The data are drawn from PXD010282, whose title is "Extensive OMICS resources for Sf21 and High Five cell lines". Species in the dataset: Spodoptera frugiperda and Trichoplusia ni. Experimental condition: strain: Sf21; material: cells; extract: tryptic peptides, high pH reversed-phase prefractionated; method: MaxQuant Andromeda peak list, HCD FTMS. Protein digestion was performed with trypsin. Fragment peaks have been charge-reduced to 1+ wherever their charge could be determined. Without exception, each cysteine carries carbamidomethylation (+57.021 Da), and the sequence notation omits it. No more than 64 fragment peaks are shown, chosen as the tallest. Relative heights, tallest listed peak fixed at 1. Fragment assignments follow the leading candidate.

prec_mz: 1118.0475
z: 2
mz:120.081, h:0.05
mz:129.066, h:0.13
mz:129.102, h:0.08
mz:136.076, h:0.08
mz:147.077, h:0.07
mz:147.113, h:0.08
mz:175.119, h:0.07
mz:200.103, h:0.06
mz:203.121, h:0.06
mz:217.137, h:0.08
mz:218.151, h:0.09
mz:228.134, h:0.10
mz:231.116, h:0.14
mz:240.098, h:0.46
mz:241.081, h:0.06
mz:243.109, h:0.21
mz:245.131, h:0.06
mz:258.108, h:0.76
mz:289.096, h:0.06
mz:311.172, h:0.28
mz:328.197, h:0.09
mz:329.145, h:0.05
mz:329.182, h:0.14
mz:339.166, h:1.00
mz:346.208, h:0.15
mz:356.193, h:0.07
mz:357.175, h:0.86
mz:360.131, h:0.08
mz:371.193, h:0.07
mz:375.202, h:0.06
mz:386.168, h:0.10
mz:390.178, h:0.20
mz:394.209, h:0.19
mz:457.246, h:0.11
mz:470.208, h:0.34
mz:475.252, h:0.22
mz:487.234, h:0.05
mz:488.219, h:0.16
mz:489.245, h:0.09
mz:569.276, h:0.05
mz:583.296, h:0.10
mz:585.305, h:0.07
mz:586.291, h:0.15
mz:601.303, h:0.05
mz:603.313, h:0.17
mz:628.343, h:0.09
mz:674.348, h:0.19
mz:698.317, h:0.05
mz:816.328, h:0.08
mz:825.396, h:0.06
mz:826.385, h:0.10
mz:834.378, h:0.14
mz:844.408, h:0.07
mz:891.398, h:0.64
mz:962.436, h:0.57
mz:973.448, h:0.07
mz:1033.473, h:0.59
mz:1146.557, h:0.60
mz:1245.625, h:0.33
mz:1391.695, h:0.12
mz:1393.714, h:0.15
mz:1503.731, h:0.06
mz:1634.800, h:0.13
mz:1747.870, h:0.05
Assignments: 147.113 is y1 +K, 218.151 is y2 +A, 346.208 is y3 +Q, 475.252 is y4 +E, 603.313 is y5 +Q, 674.348 is y6 +A, 834.378 is y7 +C, 891.398 is y8 +G, 962.436 is y9 +A, 1033.473 is y10 +A, 1146.557 is y11 +L, 1245.625 is y12 +V, 1634.800 is y15 +NQF, 1747.870 is y16 +I, 258.108 is b2 +EQ, 357.175 is b3 +V, 488.219 is b4 +M, 601.303 is b5 +I, 129.102 is y1-H2O, 328.197 is y3-H2O, 457.246 is y4-H2O, 585.305 is y5-H2O, 1503.731 is y14-NH3, 240.098 is b2-H2O, 241.081 is b2-NH3, 339.166 is b3-H2O, 470.208 is b4-H2O, 583.296 is b5-H2O, 698.317 is b6-NH3, 825.396 is b7-H2O, 973.448 is b8-NH3, 329.182 is a3, 129.066 is int. AG, 200.103 is int. AQ, 203.121 is int. VM-CO, 217.137 is int. MI-CO, 228.134 is int. QV, 231.116 is int. VM, 243.109 is int. NQ, 245.131 is int. MI, 289.096 is int. AGC, 329.145 is int. AQE, 356.193 is int. INQ, 360.131 is int. CAQ, 375.202 is int. QFV, 386.168 is int. QEQ, 390.178 is int. NQF, 487.234 is int. MINQ, 489.245 is int. NQFV, 120.081 is immonium F
Top hit: EQVMINQFVLAAGCAQEQAK (confidence 99%)
Modifications: only the fixed ones
Formula: C95H155N27O31S2
Theoretical neutral mass: 2234.0824 Da
Mass error: -0.9 ppm
Intensity explained: 87%
Precursor neutral mass: 2234.080 Da